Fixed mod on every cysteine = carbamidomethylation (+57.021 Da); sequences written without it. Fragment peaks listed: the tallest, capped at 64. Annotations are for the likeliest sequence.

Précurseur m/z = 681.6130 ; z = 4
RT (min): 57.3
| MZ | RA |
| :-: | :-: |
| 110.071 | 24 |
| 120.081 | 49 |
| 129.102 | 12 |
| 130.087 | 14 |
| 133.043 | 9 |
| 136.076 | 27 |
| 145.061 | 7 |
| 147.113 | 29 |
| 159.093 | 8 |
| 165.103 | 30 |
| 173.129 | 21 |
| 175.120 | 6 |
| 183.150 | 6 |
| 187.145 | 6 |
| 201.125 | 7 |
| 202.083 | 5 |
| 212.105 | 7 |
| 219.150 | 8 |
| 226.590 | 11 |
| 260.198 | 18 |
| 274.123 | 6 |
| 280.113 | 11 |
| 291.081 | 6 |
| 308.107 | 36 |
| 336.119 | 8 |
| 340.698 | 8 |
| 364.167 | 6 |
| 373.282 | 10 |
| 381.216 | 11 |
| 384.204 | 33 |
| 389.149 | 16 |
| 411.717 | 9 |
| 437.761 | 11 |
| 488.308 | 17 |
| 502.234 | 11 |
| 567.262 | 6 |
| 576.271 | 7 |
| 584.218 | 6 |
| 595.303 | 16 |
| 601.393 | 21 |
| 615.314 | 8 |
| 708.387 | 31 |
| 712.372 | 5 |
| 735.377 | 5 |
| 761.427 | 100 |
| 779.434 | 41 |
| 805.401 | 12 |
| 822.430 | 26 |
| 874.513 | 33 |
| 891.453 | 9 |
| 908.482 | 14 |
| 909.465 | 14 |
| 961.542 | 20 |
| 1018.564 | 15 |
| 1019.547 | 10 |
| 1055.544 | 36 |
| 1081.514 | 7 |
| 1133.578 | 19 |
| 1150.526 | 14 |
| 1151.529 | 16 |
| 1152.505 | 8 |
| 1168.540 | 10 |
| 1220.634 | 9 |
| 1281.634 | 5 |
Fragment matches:
- immonium F, 120.081
- y1, 147.113
- y5, 601.393
- y2, 260.198
- y4, 488.308
- y1-NH3, 130.087
- y1-H2O, 129.102
- a1, 133.043
Candidate sequences:
  CAPTKASLEFSVRTGTGGEATLEVLK as its M+1 isotope, probability 35%

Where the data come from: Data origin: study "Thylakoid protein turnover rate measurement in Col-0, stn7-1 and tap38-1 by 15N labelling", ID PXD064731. Sample source (organism): Arabidopsis thaliana. The study asks how state transitions affect thylakoid protein turnover in Arabidopsis. In vivo 15N labelling was used to measure turnover rates in wild type Col-0 and in stn7-1 and tap38-1 knockout mutants, which are locked in State I and State II respectively. Only two wild-type runs, at labelling time points T0 and T1, are present here. The sample: strain: Col-0; genotype: wild type; treatment: 15N metabolic labelling. The enzyme used for digestion was trypsin. Instrument: Orbitrap Exploris 240, HCD.